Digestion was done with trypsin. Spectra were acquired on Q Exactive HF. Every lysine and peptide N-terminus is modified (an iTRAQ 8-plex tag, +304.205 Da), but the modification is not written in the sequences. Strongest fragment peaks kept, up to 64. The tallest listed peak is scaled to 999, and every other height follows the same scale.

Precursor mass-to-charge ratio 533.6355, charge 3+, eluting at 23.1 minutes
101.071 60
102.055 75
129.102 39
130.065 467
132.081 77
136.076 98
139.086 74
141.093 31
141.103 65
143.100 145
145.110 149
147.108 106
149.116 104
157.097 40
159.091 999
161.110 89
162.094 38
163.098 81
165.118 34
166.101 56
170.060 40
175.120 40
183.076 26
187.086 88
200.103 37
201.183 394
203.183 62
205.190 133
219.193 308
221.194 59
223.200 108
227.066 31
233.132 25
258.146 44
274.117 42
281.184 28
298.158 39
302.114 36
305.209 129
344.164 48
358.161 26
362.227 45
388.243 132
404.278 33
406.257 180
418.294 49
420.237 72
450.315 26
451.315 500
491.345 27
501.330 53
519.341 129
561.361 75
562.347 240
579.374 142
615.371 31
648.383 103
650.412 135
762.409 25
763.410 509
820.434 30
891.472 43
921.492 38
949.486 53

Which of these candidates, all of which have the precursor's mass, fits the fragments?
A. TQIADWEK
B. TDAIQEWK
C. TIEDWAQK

TIEDWAQK, choice C.

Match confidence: 99%
Assignments: imm Q 101.071; imm E 102.055; imm W 159.091; internal AQ 200.103; internal DW-CO 274.117; internal DW 302.114; whole tag 305.209; internal IED 358.161; b1 406.257; y1 451.315; a2 491.345; b2-H2O 501.330; b2 519.341; y2-H2O 561.361; y2-NH3 562.347; y2 579.374; b3 648.383; y3 650.412; b4 763.410; a5 921.492; b5 949.486